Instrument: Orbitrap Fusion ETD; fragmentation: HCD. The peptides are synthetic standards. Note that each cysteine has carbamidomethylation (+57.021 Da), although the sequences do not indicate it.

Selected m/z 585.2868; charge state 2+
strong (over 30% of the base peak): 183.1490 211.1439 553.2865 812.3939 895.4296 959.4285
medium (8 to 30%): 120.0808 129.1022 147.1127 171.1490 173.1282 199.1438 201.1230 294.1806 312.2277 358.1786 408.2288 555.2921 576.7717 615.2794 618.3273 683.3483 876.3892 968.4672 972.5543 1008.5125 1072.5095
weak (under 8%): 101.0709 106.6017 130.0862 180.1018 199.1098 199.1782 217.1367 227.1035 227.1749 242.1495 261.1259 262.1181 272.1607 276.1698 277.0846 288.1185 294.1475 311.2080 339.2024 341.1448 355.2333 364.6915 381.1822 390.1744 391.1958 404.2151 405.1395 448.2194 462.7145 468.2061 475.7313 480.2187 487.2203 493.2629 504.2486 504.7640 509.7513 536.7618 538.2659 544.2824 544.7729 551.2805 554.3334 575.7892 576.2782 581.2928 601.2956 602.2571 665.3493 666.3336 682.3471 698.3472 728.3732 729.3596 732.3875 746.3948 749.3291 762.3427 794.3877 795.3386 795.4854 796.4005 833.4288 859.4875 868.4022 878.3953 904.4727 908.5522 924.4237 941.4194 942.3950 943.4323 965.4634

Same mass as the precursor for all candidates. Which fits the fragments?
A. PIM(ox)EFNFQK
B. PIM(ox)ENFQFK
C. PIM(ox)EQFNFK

The answer is C, PIM(ox)EQFNFK. Matching the b and y ions to the spectrum gives 11 for A, 12 for B and 16 for C.

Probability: 0.99
Annotated peaks: y1 = 147.11, y2 = 294.18, y3 = 408.23, y4 = 555.29, y5 = 683.35, y6 = 812.39, y7 = 959.43, y7(2+) = 480.22, y8 = 1072.51, y8(2+) = 536.76, b2 = 211.14, b3 = 358.18, b4 = 487.22, b5 = 615.28, b6 = 762.34, b7 = 876.39, y1-18 = 129.10, y1-17 = 130.09, y2-18 = 276.17, y3-17 = 391.20, y4-17 = 538.27, y6-18 = 794.39, y7-64 = 895.43, y7-18 = 941.42, y7-17 = 942.40, y7-64(2+) = 448.22, y8-64 = 1008.51, y8-64(2+) = 504.76, b5-64 = 551.28, b6-64 = 698.35, a2 = 183.15, p-64(2+) = 553.29, p-18(2+) = 576.28, p-17(2+) = 576.77, internal IM(ox) = 261.13, internal FN = 262.12, internal M(ox)E = 277.08, internal IM(ox)E = 390.17, internal M(ox)EQ = 405.14, imm Q = 101.07, imm F = 120.08